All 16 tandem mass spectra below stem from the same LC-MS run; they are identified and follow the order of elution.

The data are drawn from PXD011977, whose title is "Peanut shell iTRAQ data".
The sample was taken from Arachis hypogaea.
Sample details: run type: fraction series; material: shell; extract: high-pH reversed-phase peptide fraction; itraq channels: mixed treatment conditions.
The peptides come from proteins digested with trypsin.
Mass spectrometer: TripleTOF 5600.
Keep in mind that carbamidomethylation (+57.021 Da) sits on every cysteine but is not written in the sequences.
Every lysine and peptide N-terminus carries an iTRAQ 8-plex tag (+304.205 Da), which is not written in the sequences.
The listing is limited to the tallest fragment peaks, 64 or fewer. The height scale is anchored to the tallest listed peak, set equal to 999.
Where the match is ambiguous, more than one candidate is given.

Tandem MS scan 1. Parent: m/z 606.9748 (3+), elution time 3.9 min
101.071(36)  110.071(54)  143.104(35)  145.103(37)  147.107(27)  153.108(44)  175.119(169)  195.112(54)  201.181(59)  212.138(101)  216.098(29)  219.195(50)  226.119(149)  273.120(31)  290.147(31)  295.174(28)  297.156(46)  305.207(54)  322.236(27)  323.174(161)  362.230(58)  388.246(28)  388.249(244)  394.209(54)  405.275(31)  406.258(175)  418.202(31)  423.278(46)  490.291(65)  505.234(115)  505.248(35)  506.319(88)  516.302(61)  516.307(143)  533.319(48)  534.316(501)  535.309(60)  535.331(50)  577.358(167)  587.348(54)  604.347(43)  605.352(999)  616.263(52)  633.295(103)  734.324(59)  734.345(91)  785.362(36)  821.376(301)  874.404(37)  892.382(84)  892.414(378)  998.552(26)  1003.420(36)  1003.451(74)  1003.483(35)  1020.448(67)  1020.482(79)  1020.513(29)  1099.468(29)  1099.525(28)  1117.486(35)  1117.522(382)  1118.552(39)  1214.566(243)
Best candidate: TQAPPQASTQSQDR (0.99)
Monoisotopic mass: 1817.9175 Da | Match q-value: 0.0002
Assignments: 101.071: imm. Q, 175.119: y1, 195.112: internal-PP, 216.098: internal-QS, 226.119: internal-PQ, 273.120: y2-NH3, 290.147: y2, 297.156: internal-QAP, 323.174: internal-PPQ, 394.209: internal-QAPP, 406.258: b1, 418.202: y3, 505.234: y4, 506.319: a2, 516.307: b2-H2O, 534.316: b2, 577.358: a3, 587.348: b3-H2O, 605.352: b3, 616.263: y5-NH3, 633.295: y5, 734.345: y6, 821.376: y7, 874.404: y8-H2O, 892.414: y8, 998.552: b7, 1003.451: y9-NH3, 1020.482: y9, 1099.525: y10-H2O, 1117.522: y10, 1214.566: y11

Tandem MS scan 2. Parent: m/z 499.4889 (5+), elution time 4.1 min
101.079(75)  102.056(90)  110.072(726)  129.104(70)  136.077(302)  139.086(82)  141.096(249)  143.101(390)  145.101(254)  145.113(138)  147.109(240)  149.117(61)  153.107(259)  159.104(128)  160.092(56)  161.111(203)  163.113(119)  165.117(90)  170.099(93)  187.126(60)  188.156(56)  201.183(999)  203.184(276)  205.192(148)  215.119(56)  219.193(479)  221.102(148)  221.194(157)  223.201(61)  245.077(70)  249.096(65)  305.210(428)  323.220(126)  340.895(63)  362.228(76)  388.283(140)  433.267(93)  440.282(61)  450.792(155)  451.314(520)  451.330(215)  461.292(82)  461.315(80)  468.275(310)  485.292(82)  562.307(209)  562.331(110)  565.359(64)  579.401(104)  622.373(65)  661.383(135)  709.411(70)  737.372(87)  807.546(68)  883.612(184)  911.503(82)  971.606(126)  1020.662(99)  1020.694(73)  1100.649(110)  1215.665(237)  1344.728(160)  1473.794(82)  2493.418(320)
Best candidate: YKAEDEEHKK (0.99)
Monoisotopic mass: 2492.4310 Da | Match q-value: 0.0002
Assignments: 102.056: imm. E, 110.072: imm. H, 136.077: imm. Y, 305.210: whole tag, 340.895: y3 3+, 440.282: a1, 450.792: b2 2+, 451.314: y1, 468.275: b1, 737.372: b7 2+, 883.612: y2, 971.606: b3, 1020.662: y3, 1100.649: b4, 1215.665: b5, 1344.728: b6, 2493.418: precursor

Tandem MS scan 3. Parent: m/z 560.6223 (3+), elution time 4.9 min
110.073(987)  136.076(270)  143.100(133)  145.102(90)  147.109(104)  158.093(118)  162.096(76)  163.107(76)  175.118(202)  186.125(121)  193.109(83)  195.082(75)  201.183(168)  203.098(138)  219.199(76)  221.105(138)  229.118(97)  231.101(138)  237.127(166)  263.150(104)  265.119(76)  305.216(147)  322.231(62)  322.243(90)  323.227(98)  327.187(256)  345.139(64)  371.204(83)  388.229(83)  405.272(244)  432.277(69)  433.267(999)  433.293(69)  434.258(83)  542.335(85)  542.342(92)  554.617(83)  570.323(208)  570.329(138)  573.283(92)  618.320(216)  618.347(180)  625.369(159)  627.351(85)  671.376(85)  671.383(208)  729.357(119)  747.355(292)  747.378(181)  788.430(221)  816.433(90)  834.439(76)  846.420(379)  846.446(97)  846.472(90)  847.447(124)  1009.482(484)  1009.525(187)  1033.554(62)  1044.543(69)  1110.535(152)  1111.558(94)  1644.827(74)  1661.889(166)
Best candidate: QHTYVETENVR (0.99)
Monoisotopic mass: 1678.8582 Da | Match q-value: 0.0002
Assignments: 110.073: imm. H, 136.076: imm. Y, 158.093: y1-NH3, 175.118: y1, 229.118: internal-VE, 265.119: internal-TY, 327.187: b3-H2O 2+, 345.139: internal-TEN, 371.204: y3-NH3, 388.229: y3, 405.272: a1, 433.267: b1, 542.335: a2, 554.617: precursor-H2O 3+, 570.329: b2, 618.320: y5, 671.376: b3, 729.357: y6-H2O, 747.355: y6, 816.433: b4-H2O, 834.439: b4, 846.420: y7, 1009.482: y8, 1044.543: b6-H2O, 1110.535: y9

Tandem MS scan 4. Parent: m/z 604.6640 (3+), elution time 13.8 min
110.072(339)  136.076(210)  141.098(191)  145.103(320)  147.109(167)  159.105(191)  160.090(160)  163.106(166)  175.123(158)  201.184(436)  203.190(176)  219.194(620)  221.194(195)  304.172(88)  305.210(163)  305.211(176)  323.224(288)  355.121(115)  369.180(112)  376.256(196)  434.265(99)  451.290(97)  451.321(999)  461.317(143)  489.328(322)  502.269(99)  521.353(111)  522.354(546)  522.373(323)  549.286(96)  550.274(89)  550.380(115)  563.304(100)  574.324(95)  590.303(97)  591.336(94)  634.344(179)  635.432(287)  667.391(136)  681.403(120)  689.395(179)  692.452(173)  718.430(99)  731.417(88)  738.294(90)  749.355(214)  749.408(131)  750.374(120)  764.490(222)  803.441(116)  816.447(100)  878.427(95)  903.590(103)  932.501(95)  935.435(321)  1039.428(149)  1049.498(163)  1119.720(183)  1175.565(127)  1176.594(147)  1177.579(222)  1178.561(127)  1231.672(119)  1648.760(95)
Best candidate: GNSADEGLEIAK (0.99)
Monoisotopic mass: 1810.9886 Da | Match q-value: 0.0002
Assignments: 305.211: whole tag, 451.321: y1, 522.354: y2, 563.304: b3, 634.344: b4, 635.432: y3, 764.490: y4, 878.427: b6, 935.435: b7, 1177.579: b9, 1231.672: y9-H2O

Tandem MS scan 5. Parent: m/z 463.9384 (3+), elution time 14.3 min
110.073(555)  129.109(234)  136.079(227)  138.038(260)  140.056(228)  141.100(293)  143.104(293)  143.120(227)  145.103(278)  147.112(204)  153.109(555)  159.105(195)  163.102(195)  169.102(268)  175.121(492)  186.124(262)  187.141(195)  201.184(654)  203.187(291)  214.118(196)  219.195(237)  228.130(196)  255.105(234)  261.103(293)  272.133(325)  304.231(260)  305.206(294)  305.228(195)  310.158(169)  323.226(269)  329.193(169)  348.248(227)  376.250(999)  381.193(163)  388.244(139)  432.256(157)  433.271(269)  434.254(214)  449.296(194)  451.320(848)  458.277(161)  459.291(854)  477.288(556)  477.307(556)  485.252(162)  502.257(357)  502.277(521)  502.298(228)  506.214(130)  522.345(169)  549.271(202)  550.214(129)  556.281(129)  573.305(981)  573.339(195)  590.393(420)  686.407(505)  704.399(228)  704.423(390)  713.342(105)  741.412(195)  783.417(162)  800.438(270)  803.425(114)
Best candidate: ATINIANVNR (0.99)
Monoisotopic mass: 1388.8043 Da | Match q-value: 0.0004
Assignments: 175.121: y1, 272.133: y2-NH3, 376.250: b1, 449.296: a2, 458.277: precursor-NH3 3+, 459.291: b2-H2O, 477.307: b2, 485.252: y4-NH3, 502.277: y4, 556.281: y5-NH3, 573.305: y5, 590.393: b3, 686.407: y6, 704.423: b4, 783.417: y7-NH3, 800.438: y7

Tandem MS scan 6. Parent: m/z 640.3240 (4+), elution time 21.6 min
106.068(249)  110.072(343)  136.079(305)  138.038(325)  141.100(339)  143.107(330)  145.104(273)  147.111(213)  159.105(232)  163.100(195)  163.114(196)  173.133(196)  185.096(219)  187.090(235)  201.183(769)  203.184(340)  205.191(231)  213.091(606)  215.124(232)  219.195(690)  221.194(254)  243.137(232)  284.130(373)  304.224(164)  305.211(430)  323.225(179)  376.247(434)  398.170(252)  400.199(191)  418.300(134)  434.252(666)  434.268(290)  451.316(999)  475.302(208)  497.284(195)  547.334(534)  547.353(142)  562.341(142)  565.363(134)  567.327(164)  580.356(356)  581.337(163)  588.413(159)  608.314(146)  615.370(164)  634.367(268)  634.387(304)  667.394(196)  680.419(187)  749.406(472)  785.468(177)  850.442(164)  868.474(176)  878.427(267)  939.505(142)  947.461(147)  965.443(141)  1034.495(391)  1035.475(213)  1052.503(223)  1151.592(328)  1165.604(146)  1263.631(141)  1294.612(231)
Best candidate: EISDESSLELPDANSSEK (0.99)
Monoisotopic mass: 2557.2856 Da | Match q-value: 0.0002
Assignments: 305.211: whole tag, 434.252: b1, 451.316: y1, 547.334: b2, 562.341: y2-H2O, 580.356: y2, 634.367: b3, 667.394: y3, 749.406: b4, 850.442: y5-H2O, 868.474: y5, 878.427: b5, 939.505: y6, 947.461: b6-H2O, 1034.495: b7-H2O, 1052.503: b7, 1151.592: y8, 1165.604: b8, 1294.612: b9

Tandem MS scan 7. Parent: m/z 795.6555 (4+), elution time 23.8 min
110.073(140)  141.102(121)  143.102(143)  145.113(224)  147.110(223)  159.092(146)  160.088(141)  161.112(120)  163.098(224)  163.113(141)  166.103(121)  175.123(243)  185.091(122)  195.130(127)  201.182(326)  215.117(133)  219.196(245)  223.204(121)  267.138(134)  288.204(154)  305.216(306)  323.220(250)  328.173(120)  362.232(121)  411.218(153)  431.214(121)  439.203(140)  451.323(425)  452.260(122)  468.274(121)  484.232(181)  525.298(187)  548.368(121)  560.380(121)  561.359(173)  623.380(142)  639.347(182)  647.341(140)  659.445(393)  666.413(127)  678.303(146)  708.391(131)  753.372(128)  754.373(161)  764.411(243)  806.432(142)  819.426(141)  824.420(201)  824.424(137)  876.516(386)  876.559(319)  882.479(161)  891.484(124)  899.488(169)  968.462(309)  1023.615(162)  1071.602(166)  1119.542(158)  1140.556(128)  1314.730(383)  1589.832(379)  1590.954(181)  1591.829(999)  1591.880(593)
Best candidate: GYGGNAGSNTQAPSIADPGHFPTLGGK (0.90)
Monoisotopic mass: 3178.6257 Da | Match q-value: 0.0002
Assignments: 110.073: imm. H, 362.232: b1, 451.323: y1, 525.298: b2, 639.347: b4, 753.372: b5, 824.420: b6, 876.559: y6, 899.488: y15 2+, 968.462: b8, 1023.615: y7, 1314.730: y10

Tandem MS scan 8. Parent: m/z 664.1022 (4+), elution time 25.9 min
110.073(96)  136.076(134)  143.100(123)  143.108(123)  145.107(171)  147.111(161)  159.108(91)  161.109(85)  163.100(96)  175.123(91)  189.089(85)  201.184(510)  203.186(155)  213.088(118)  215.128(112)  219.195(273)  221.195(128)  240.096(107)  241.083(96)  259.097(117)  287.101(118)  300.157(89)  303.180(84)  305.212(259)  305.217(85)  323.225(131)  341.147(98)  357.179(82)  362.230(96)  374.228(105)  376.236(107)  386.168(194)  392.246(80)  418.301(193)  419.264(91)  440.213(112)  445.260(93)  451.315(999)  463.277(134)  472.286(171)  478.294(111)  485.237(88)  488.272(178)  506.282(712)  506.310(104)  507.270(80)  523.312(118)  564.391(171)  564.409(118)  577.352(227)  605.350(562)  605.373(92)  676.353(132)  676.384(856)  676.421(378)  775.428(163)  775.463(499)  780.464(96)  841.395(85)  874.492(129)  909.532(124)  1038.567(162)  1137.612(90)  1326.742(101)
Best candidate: SNVAVVGDNVEQVEESEIK (0.99)
Monoisotopic mass: 2652.4068 Da | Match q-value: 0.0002
Assignments: 305.212: whole tag, 392.246: b1, 451.315: y1, 478.294: a2, 488.272: b2-H2O, 506.282: b2, 564.409: y2, 577.352: a3, 605.350: b3, 676.384: b4, 676.421: y3-NH3, 775.463: b5, 780.464: y4, 909.532: y5, 1038.567: y6, 1137.612: y7

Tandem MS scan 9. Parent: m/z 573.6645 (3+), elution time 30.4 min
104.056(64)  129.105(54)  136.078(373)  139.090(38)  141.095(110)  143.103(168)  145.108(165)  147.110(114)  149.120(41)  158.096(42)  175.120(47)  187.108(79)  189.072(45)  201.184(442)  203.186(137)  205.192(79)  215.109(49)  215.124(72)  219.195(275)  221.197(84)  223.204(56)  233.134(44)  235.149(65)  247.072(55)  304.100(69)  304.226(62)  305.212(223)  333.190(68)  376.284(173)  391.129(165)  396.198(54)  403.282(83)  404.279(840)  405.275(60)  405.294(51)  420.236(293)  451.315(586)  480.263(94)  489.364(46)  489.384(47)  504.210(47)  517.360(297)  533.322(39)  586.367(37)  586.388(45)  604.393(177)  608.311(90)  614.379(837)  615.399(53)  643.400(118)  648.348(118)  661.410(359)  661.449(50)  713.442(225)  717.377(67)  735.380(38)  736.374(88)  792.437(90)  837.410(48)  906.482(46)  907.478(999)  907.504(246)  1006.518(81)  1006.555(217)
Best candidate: VLSGMDVVYK (0.99)
Monoisotopic mass: 1717.9898 Da | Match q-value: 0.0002
Assignments: 136.078: imm. Y, 247.072: internal-MD, 305.212: whole tag, 376.284: a1, 391.129: internal-SGMD, 404.279: b1, 451.315: y1, 489.364: a2, 517.360: b2, 586.388: b3-H2O, 604.393: b3, 614.379: y2, 643.400: b4-H2O, 661.410: b4, 713.442: y3, 907.478: b6, 1006.555: b7

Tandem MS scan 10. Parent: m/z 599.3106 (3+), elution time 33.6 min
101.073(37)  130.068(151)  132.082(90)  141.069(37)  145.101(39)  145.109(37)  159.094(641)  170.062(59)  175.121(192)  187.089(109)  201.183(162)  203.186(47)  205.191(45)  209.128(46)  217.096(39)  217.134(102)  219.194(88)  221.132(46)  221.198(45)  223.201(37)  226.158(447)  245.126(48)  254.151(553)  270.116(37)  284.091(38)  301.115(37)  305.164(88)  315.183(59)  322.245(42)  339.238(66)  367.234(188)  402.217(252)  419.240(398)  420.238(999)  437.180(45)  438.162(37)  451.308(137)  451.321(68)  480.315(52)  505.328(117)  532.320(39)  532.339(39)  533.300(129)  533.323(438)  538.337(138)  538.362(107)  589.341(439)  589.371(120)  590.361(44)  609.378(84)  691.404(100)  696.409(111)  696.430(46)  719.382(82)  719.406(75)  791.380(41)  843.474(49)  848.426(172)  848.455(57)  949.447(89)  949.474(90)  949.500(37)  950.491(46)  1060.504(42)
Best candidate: DLWQTGSDGIPFR (0.99)
Monoisotopic mass: 1794.9208 Da | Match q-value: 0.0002
Assignments: 159.094: imm. W, 175.121: y1, 305.164: y2-NH3, 402.217: y3-NH3, 419.240: y3, 420.238: b1, 505.328: a2, 532.320: y4, 533.323: b2, 589.341: y5, 691.404: a3, 719.406: b3, 848.426: y8, 949.474: y9, 1060.504: y10-NH3

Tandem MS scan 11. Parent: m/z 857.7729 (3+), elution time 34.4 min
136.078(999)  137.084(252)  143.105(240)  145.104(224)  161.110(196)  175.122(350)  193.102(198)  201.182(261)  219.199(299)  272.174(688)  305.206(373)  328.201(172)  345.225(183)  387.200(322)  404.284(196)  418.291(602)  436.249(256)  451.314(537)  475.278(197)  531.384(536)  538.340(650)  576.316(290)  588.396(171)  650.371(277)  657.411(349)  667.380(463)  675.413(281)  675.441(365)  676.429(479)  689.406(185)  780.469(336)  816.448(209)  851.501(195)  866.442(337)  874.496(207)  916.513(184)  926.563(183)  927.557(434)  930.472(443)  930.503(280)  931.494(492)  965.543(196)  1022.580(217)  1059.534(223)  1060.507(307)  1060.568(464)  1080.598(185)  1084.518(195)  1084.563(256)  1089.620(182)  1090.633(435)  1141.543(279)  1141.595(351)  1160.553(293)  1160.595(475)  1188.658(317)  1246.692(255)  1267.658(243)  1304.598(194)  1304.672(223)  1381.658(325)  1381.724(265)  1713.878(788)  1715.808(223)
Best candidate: MTLSEFAGYTSGGGGALESK (0.99)
Monoisotopic mass: 2570.3148 Da | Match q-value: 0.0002
Assignments: 136.078: imm. Y, 137.084: imm. Y isotope, 436.249: b1, 451.314: y1, 538.340: y2, 650.371: y3-NH3, 667.380: y3, 780.469: y4, 851.501: y5, 866.442: b5, 965.543: y7, 1022.580: y8, 1059.534: y19-H2O 2+, 1084.563: b7, 1141.595: b8, 1267.658: y11, 1304.672: b9

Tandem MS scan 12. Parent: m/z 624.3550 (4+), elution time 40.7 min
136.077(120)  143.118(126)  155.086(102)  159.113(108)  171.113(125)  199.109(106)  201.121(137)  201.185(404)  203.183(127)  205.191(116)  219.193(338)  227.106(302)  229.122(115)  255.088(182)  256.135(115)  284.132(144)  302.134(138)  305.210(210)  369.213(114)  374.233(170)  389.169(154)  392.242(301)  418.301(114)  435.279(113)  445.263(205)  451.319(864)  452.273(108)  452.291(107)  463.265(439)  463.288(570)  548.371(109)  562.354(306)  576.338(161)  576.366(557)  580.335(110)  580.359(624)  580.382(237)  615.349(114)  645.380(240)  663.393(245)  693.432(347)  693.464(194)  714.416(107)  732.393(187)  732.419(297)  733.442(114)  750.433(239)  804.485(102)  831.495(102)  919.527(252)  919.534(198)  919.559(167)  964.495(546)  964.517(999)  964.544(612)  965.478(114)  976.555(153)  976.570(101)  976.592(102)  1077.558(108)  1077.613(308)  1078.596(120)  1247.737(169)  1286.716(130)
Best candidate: SALSSVDIIGLGTGPELEK (0.99)
Monoisotopic mass: 2493.4151 Da | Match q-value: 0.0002
Assignments: 143.118: internal-IG-CO, 171.113: internal-IG, 201.121: internal-LS, 302.134: internal-SVD, 305.210: whole tag, 392.242: b1, 435.279: a2, 445.263: b2-H2O, 451.319: y1, 463.288: b2, 548.371: a3, 562.354: y2-H2O, 576.366: b3, 580.359: y2, 615.349: y9-H2O 2+, 645.380: b4-H2O, 663.393: b4, 693.432: y3, 732.419: b5-H2O, 750.433: b5, 804.485: y4-H2O, 831.495: b6-H2O, 919.534: y5, 964.517: b7, 976.555: y6, 1077.613: b8, 1247.737: b10, 1286.716: y10-H2O

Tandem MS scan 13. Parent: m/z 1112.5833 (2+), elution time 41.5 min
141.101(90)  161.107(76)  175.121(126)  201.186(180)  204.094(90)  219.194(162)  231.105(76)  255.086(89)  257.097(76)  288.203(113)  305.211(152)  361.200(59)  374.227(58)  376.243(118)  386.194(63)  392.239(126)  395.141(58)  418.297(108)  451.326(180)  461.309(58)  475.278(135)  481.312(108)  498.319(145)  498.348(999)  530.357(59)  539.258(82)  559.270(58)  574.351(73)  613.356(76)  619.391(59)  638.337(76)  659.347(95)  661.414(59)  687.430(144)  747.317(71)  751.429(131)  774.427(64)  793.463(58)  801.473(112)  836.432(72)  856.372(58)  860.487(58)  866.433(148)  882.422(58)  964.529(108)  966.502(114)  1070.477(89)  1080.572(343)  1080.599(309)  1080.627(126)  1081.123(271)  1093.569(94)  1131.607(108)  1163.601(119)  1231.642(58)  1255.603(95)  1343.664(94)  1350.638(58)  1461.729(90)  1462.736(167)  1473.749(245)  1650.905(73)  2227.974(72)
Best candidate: SM[Oxidation]VINVEYNQLDPLLR (0.99)
Monoisotopic mass: 2223.1876 Da | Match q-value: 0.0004
Assignments: 175.121: y1, 288.203: y2, 305.211: whole tag, 392.239: b1, 475.278: b2-CH4SO, 481.312: y4-NH3, 613.356: y5, 638.337: b3, 687.430: b4-CH4SO, 751.429: b4, 964.529: b6, 1093.569: b7, 1131.607: y9, 1473.749: y12

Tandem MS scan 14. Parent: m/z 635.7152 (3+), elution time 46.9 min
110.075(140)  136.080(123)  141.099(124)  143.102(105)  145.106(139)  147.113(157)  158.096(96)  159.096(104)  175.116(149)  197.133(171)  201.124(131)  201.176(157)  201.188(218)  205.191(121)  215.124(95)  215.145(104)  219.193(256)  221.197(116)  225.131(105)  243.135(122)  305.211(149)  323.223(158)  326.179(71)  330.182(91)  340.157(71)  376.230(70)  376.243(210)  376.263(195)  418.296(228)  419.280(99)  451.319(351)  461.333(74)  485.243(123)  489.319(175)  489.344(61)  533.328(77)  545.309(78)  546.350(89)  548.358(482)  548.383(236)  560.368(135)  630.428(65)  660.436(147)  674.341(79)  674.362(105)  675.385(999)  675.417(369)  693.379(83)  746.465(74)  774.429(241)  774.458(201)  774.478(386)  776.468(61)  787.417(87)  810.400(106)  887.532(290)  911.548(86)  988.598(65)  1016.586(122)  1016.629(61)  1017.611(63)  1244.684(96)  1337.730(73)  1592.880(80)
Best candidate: ALADVLEIDLPK (0.99)
Monoisotopic mass: 1904.1444 Da | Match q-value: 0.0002
Assignments: 305.211: whole tag, 376.243: b1, 451.319: y1, 461.333: a2, 489.319: b2, 548.358: y2, 560.368: b3, 675.385: b4, 746.465: a5, 774.458: b5, 776.468: y4, 887.532: b6, 1016.586: b7, 1244.684: b9

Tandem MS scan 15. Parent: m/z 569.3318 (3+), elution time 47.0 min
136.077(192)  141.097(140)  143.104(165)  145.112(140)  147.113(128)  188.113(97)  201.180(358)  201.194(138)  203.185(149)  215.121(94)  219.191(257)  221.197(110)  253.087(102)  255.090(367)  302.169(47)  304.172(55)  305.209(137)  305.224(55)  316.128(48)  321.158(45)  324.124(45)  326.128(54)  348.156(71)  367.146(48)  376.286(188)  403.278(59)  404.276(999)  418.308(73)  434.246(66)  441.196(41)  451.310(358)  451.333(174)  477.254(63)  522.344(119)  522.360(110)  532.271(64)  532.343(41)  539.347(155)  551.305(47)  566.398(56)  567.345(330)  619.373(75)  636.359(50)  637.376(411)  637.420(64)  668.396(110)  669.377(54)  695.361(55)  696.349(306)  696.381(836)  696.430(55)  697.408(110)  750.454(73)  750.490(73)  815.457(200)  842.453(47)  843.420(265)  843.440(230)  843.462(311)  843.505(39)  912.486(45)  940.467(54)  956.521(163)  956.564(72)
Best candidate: VYEFLLDAK (0.99)
Monoisotopic mass: 1704.9912 Da | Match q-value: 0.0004
Assignments: 136.077: imm. Y, 305.209: whole tag, 376.286: a1, 404.276: b1, 451.310: y1, 522.360: y2, 539.347: a2, 567.345: b2, 619.373: y3-H2O, 637.376: y3, 668.396: a3, 696.381: b3, 750.454: y4, 815.457: a4, 843.462: b4, 956.521: b5

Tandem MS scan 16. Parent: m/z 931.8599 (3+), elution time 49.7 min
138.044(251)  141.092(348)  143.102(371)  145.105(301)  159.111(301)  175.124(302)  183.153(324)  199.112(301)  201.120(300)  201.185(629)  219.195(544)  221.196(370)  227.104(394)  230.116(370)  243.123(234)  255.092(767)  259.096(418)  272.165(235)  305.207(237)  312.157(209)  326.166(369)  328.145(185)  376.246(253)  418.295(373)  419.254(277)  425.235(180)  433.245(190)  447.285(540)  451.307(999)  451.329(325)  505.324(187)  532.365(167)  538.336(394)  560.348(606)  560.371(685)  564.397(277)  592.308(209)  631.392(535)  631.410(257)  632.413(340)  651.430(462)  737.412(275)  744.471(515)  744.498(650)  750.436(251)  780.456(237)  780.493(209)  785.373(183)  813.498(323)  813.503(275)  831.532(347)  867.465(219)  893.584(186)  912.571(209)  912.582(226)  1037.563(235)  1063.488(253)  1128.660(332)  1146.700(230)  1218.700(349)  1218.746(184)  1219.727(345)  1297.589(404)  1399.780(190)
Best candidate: AAIAISVSEVTQTPEVLELSK (0.90)
Monoisotopic mass: 2792.5996 Da | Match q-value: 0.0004
Assignments: 376.246: b1, 447.285: b2, 560.371: b3, 631.410: b4, 651.430: y3, 744.498: b5, 813.503: b6-H2O, 831.532: b6, 912.582: b7-H2O, 1128.660: b9-H2O, 1218.746: y8